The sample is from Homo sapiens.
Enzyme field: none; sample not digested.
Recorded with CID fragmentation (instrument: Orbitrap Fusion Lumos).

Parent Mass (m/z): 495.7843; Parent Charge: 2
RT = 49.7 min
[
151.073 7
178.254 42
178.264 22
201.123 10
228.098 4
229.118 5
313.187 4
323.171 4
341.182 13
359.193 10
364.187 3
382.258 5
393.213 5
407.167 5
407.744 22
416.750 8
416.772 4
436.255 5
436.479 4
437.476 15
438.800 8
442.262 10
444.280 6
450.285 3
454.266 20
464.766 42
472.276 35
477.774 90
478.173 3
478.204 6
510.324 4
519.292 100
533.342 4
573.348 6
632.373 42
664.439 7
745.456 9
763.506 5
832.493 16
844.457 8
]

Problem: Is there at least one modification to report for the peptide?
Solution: No.

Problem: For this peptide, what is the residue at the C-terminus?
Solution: K, that is, lysine.

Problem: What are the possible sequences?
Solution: GTSIIPFQK
Reliability: almost certain, 99%

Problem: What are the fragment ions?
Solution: 201.123 [int SI], 228.098 [b3-18], 341.182 [b4-18], 359.193 [b4], 407.744 [y7-18^2], 416.750 [y7^2], 444.280 [a5], 454.266 [b5-18], 472.276 [b5], 519.292 [y4], 632.373 [y5], 745.456 [y6], 832.493 [y7], 844.457 [b8]

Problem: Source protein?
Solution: Fibrocystin-L (PKHD1L1, Q86WI1), residues 2869 to 2877.